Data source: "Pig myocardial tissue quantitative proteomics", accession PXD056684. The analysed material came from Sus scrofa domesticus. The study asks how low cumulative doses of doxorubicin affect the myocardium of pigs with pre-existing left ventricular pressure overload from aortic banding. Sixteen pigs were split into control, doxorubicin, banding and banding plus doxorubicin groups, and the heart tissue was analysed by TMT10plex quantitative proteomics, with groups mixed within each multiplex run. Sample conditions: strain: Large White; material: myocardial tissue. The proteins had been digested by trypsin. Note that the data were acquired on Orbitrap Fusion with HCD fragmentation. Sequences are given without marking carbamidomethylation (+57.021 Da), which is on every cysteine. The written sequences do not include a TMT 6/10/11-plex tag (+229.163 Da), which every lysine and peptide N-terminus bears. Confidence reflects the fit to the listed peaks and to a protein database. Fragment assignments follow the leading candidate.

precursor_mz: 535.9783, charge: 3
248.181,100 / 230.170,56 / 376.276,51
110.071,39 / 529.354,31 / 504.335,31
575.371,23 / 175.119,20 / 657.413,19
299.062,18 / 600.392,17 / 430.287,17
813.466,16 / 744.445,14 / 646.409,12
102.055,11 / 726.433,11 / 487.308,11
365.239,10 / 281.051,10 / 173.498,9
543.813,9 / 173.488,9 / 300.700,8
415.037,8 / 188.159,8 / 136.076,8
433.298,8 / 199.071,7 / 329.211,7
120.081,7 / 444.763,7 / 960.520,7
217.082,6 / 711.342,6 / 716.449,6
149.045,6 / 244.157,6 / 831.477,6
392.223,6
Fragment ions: 376.276 = y1 +K; 504.335 = y2 +Q; 575.371 = y3 +A; 646.409 = y4 +A; 430.287 = b2 +TV; 529.354 = b3 +V; 600.392 = b4 +A; 657.413 = b5 +G; 744.445 = b6 +S; 831.477 = b7 +S; 960.520 = b8 +E; 487.308 = y2-17; 244.157 = y2-17^2; 726.433 = b6-18; 813.466 = b7-18; 716.449 = a6; 199.071 = internal SE-18; 217.082 = internal SE; 102.055 = imm. E; 230.170 = cleaved tag
Likeliest peptide: TVVAGSSEAAQK
How sure: 0.99
Modified residues: only the fixed ones; Elemental formula: C63[13C]8H122N16[15N]2O23; Precursor mass error: -0.5 ppm; Intensity explained: 55%; Bonds covered: 10 of 11; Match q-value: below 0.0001; Residues the ladder does not order: T1-V2